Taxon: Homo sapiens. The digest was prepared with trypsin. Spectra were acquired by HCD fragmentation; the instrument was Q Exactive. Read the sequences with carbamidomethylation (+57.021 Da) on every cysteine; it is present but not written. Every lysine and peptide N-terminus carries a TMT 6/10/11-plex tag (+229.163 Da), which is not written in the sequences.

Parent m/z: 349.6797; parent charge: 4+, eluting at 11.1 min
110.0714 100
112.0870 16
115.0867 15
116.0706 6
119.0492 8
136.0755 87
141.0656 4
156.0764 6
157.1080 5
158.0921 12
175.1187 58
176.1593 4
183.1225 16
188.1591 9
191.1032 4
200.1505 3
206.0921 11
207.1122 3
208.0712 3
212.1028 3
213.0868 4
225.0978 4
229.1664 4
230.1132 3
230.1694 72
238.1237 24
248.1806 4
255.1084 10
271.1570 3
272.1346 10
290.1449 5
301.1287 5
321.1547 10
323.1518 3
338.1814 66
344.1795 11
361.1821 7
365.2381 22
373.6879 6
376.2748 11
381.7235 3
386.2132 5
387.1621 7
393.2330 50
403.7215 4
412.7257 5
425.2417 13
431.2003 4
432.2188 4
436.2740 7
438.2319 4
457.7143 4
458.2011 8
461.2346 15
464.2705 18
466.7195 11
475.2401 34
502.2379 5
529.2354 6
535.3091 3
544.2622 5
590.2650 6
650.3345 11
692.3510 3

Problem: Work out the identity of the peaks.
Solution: 175.1187 y(1) +R, 338.1814 y(2) +Y, 475.2401 y(3) +H, 238.1237 y(3) 2+, 590.2650 y(4) +N[Deamidated], 373.6879 y(5) 2+ +R, 431.2003 y(6) 2+ +D, 466.7195 y(7) 2+ +A, 502.2379 y(8) 2+ +A, 393.2330 b(1) +Y, 464.2705 b(2) +A, 535.3091 b(3) +A, 650.3345 b(4) +D, 403.7215 b(5) 2+ +R, 461.2346 b(6) 2+ +N[Deamidated], 157.1080 y(1)-H2O, 158.0921 y(1)-NH3, 321.1547 y(2)-NH3, 457.7143 y(7)-H2O 2+, 365.2381 a(1), 436.2740 a(2), 272.1346 internal DR, 301.1287 internal HY, 387.1621 internal DRN[Deamidated], 458.2011 internal ADRN[Deamidated], 110.0714 imm H, 112.0870 imm R-NH3, 136.0755 imm Y, 230.1694 whole tag

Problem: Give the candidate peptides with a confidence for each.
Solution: YAADRN[Deamidated]HYR (very strong)

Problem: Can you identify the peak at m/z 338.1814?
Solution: The signal at m/z 338.1814 is annotated y(2): the last 2 residues (YR), charge 1+.

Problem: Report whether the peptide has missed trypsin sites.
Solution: Cleavage did not occur after R5; the total is 1.

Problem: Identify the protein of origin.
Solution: Y-box-binding protein 1 (YBX1, P67809), residues 138 to 146.

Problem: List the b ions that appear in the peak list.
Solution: b1, b2, b3, b4, b5 and b6.